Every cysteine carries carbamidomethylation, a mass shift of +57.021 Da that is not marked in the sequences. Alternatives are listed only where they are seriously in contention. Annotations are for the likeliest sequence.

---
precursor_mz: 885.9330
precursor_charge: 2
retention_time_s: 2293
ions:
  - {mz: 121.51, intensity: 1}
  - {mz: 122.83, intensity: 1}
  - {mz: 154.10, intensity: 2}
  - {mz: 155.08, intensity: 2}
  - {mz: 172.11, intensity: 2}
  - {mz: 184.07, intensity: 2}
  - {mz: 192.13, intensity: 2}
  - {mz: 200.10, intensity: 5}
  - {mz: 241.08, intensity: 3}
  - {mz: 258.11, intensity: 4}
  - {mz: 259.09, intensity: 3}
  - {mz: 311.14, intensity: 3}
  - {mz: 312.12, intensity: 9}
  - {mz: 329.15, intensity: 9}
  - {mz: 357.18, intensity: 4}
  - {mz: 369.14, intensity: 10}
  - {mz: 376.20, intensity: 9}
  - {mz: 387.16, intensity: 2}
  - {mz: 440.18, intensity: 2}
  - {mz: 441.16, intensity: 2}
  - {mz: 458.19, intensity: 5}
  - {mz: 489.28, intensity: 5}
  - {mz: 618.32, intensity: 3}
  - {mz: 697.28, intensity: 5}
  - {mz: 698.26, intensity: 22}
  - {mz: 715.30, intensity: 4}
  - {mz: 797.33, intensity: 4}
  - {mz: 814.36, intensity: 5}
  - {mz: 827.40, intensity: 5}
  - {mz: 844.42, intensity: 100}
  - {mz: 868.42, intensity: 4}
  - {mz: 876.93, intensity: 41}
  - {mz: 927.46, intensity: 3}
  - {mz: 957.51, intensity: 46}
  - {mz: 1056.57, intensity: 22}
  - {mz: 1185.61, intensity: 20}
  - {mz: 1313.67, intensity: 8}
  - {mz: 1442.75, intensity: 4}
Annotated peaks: 376.20 (y3 +SNR) | 489.28 (y4 +L) | 618.32 (y5 +E) | 844.42 (y7 +PE) | 957.51 (y8 +L) | 1056.57 (y9 +V) | 1185.61 (y10 +E) | 1313.67 (y11 +Q) | 200.10 (b2 +QA) | 329.15 (b3 +E) | 458.19 (b4 +E) | 715.30 (b6 +QE) | 814.36 (b7 +V) | 927.46 (b8 +L) | 827.40 (y7-NH3) | 311.14 (b3-H2O) | 312.12 (b3-NH3) | 440.18 (b4-H2O) | 441.16 (b4-NH3) | 697.28 (b6-H2O) | 698.26 (b6-NH3) | 797.33 (b7-NH3) | 172.11 (a2) | 876.93 (precursor-H2O^2) | 241.08 (internal-EE-H2O) | 258.11 (internal-EQ) | 259.09 (internal-EE) | 357.18 (internal-QEV)
ID: QAEEQEVLPEELSNR
Probability correct: 0.99
Theoretical neutral mass: 1769.8432 Da | Precursor mass error: +4.7 ppm | Intensity explained: 92% | Organism: Homo sapiens

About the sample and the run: Derived from Homo sapiens. The experiment used HCD for fragmentation.